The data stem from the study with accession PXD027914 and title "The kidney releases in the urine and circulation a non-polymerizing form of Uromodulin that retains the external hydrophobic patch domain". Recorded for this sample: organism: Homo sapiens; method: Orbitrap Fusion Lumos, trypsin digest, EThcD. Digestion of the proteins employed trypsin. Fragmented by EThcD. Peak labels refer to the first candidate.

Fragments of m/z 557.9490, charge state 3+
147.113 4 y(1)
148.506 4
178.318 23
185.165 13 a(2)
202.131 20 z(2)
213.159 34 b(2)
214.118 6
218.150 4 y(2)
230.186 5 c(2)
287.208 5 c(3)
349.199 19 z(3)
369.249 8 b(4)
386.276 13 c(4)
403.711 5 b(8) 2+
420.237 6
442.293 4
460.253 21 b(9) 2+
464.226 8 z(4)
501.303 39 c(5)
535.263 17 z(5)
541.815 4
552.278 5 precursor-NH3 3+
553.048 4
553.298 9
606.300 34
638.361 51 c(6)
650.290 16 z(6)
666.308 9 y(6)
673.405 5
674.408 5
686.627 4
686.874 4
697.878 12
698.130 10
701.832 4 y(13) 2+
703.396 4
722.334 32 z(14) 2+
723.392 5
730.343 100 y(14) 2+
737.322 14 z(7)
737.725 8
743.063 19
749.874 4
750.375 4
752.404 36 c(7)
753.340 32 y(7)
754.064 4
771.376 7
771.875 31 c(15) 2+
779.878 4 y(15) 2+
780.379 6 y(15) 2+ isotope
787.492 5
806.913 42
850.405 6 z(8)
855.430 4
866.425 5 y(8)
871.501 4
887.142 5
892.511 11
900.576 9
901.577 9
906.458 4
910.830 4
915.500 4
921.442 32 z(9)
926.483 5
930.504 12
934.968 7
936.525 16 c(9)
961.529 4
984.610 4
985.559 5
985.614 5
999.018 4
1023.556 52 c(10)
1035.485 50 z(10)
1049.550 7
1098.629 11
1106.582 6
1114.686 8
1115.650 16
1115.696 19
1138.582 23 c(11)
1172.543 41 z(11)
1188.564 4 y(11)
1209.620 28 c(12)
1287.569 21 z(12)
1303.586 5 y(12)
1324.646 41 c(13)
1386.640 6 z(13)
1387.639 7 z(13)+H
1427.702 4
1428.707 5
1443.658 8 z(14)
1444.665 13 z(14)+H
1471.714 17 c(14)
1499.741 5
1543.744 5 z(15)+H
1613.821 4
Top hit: IVGVDHNAISDADFAK
Assignment confidence: high, 99%
Competing matches: -
Molecular formula: C73H114N20O25
Mass error: -0.7 ppm
Share of listed intensity explained: 69%
Neutral mass: 1670.825 Da
Order not shown by the fragments: none